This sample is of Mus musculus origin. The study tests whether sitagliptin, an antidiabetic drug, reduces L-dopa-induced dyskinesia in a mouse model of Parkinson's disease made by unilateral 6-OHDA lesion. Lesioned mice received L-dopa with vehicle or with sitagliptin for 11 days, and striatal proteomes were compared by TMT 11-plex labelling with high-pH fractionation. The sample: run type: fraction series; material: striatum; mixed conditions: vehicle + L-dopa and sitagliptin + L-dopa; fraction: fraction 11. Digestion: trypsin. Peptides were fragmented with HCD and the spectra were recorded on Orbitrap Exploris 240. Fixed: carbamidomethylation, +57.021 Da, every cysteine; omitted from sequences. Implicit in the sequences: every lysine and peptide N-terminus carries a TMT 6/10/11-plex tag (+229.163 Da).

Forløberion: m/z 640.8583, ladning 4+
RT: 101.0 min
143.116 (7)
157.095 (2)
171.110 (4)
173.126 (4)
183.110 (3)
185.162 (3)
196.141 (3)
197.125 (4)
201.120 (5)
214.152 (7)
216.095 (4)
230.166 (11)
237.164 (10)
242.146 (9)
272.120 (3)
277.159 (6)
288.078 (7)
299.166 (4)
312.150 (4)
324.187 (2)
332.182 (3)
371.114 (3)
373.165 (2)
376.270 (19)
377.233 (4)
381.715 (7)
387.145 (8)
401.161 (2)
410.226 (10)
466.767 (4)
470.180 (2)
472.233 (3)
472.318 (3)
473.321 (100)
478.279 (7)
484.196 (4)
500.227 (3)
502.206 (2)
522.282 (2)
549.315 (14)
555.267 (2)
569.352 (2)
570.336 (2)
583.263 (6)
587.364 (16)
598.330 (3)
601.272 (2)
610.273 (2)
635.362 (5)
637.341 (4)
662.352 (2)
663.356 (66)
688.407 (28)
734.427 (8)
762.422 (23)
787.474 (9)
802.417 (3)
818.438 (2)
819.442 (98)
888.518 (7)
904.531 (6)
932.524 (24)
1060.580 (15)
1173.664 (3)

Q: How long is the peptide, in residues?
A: It has 20 residues.

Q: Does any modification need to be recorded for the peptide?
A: Nope.

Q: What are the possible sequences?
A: FTANVGIQIVGDDLTVTNPK
How sure: very strong, 99%

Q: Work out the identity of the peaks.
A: [(143.116, "int GI-CO"), (157.095, "int VG"), (171.110, "int GI"), (173.126, "int TV-CO"), (183.110, "int TV-H2O"), (201.120, "int TV"), (214.152, "int IQ-CO"), (216.095, "int TN"), (230.166, "tag ion"), (237.164, "y2²⁺"), (242.146, "int IQ"), (272.120, "int VGD"), (288.078, "int GDD"), (299.166, "int GIQ"), (376.270, "y1"), (377.233, "b1"), (387.145, "int VGDD"), (401.161, "int GDDL"), (473.321, "y2"), (478.279, "b2"), (549.315, "b3"), (569.352, "y3-H2O"), (570.336, "y3-NH3"), (587.364, "y3"), (635.362, "a4"), (663.356, "b4"), (688.407, "y4"), (734.427, "a5"), (762.422, "b5"), (787.474, "y5"), (802.417, "b6-NH3"), (819.442, "b6"), (888.518, "y6"), (904.531, "a7"), (932.524, "b7"), (1060.580, "b8"), (1173.664, "b9")]

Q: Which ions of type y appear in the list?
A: y1, y2, y3, y4, y5 and y6.

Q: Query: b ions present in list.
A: b1, b2, b3, b4, b5, b6, b7, b8 and b9.

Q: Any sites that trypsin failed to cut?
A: None were missed.

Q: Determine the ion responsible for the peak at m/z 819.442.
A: Assignment for m/z 819.442: b6, i.e. the first 6 residues (FTANVG), charge 1+.